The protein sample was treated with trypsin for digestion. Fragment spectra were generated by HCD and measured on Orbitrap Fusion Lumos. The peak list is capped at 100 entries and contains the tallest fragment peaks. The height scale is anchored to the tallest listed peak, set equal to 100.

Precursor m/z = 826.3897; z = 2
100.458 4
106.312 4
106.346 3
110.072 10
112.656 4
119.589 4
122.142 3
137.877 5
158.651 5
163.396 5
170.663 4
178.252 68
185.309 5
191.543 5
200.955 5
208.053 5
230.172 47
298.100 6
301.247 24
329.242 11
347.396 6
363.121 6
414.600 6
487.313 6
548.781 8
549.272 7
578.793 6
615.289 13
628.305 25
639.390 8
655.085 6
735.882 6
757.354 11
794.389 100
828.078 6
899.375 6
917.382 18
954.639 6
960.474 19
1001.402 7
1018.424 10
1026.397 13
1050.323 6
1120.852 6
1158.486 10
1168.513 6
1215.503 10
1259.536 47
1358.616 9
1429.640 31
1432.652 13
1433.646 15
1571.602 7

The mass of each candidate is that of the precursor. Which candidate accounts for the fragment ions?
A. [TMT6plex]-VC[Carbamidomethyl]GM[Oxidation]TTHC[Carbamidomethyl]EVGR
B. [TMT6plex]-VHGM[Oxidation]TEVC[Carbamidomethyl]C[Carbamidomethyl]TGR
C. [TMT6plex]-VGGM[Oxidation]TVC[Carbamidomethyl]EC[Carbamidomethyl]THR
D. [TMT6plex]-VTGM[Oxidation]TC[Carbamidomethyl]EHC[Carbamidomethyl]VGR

D ([TMT6plex]-VTGM[Oxidation]TC[Carbamidomethyl]EHC[Carbamidomethyl]VGR). The matched b and y ions number 3 for A, 1 for B, 1 for C and 6 for D.

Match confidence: very high, 99%
Fragment matches:
  110.072 imm. H
  230.172 intact tag
  301.247 a1
  329.242 b1
  487.313 b3
  628.305 y5
  757.354 y6
  794.389 p-CH4SO^2
  899.375 y7-H2O
  917.382 y7
  960.474 b7-CH4SO
  1001.402 y8-NH3
  1018.424 y8
  1158.486 y10-CH4SO
  1259.536 y11-CH4SO